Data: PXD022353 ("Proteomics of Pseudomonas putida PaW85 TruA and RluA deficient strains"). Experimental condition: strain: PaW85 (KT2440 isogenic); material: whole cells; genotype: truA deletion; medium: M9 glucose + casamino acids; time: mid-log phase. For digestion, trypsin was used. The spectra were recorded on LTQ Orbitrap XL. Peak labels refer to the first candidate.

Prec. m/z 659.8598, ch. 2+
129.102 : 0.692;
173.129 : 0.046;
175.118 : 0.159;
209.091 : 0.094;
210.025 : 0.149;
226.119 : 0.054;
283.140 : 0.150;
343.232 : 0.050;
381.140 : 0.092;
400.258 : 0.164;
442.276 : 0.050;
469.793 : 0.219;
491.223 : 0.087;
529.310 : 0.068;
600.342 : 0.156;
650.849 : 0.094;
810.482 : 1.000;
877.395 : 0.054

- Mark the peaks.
  y1+ at 175.118 | b2+ at 209.091 | b4+ at 381.140 | y4+ at 442.276 | y9++ at 469.793 | b5-H2O+ at 491.223 | y5+ at 529.310 | y6+ at 600.342 | p-H2O++ at 650.849 | y8+ at 810.482

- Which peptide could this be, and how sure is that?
  [Gln->pyro-Glu]-QPGDKPLASPAVR (99%)

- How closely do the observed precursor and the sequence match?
  The deviation from the calculated m/z of 659.8593 is +0.7 ppm.

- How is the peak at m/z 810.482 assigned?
  It is y8+ at m/z 810.482: the last 8 residues (PLASPAVR), charge 1+.

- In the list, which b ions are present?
  b2 and b4.

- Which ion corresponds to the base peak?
  The ion observed at m/z 810.482 is y8+. It represents the last 8 residues (PLASPAVR), charge 1+.